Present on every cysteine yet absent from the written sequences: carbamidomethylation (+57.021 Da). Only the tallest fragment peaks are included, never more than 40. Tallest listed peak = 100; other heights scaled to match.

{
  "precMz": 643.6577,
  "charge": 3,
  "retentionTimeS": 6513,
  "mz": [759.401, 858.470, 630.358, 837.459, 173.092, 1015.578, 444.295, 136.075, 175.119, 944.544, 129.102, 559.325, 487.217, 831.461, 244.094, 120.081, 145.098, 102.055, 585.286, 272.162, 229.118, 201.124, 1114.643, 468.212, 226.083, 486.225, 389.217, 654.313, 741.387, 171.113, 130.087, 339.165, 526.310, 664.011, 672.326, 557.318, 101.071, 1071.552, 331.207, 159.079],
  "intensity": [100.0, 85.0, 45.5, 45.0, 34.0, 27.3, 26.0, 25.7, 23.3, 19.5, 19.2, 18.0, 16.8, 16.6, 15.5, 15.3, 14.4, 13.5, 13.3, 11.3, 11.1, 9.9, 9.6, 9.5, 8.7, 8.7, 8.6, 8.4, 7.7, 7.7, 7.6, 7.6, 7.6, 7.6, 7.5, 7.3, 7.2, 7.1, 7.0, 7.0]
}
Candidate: ENLEVSGENVVEADLK(fo)R (confidence 90%)
Modified residues: formylation on K16; Precursor mass error: +1.3 ppm; Matched intensity: 57%; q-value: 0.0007; Neutral mass: 1927.951 Da
Fragment matches: y6+ 759.401, y7+ 858.470, y5+ 630.358, y3+ 444.295, y1+ 175.119, y4+ 559.325, b2+ 244.094, a1+ 102.055, b5+ 585.286, internal EV 229.118, internal EV-CO 201.124, b4-H2O+ 468.212, b2-H2O+ 226.083, b4+ 486.225, b6-H2O+ 654.313, y6-H2O+ 741.387, b3-H2O+ 339.165, b6+ 672.326, y2+ 331.207

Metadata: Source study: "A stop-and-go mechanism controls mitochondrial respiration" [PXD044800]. Organism(s): Saccharomyces cerevisiae. Mitochondria solubilised in digitonin for blue-native PAGE slices, or in Laemmli buffer for SDS-PAGE sections; in-gel tryptic digestion; nano-LC C18 reversed phase; Orbitrap Exploris 480, positive mode, data-dependent HCD MS/MS, label-free. Conditions of this sample: material: mitochondria. Digest: trypsin. Spectrometer: Orbitrap Exploris 480.